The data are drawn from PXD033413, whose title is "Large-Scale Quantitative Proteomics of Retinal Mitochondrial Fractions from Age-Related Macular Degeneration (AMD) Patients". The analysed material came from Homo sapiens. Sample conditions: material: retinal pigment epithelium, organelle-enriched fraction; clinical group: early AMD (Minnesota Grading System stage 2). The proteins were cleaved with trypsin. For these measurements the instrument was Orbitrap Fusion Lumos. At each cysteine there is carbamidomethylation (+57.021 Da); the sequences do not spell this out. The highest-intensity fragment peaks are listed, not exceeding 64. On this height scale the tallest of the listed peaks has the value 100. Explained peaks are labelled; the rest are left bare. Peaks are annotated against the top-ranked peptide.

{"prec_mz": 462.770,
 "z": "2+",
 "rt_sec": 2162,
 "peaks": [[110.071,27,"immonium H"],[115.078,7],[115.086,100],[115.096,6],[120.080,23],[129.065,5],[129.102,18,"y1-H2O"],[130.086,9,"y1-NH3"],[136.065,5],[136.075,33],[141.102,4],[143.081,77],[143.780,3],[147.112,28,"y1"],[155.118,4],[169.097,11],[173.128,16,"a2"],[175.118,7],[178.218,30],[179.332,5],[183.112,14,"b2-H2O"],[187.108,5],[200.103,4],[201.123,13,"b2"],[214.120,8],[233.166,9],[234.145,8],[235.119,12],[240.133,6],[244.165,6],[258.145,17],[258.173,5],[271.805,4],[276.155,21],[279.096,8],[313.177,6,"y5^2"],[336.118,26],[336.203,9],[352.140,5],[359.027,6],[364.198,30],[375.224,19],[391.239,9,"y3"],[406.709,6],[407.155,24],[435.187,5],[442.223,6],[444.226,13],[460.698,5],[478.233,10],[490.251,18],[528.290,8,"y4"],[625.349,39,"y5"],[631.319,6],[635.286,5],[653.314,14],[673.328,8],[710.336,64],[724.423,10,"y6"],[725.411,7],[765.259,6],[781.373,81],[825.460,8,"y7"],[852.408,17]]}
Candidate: VTVPHMIK, 99%
Modifications: none
Formula: C42H73N11O10S
Share of listed intensity explained: 20%
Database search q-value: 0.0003
Species: Homo sapiens
Observed mass: 923.525 Da
Order not fixed by the main ion series: M6-I7